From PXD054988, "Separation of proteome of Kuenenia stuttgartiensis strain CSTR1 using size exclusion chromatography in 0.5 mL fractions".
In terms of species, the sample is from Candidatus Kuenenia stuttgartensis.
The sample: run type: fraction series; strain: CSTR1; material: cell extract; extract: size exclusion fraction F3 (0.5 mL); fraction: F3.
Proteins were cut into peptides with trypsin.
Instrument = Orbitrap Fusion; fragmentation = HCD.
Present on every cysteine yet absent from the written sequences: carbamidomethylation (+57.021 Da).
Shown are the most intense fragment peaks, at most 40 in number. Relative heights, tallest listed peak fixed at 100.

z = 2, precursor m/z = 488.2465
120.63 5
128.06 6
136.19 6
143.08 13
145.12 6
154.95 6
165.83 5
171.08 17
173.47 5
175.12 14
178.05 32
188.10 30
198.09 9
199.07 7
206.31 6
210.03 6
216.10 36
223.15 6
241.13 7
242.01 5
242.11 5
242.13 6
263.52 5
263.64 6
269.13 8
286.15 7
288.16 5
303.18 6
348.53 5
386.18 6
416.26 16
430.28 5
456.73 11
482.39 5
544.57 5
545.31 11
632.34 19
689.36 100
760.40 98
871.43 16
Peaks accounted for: {"y1": 175.12, "a2": 188.10, "b2-H2O": 198.09, "b2-NH3": 199.07, "b2": 216.10, "b3-H2O": 269.13, "y2-NH3": 286.15, "y2": 303.18, "y3": 416.26, "y4": 545.31, "y5": 632.34, "y6": 689.36, "y7": 760.40}
Best candidate: NTAGSEIQR 99%
Error: +0.3 ppm
Share of listed intensity explained: 63%
Bond coverage: 7 of 8
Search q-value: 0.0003
Taxon: Kuenenia stuttgartiensis
Precursor neutral mass: 974.478 Da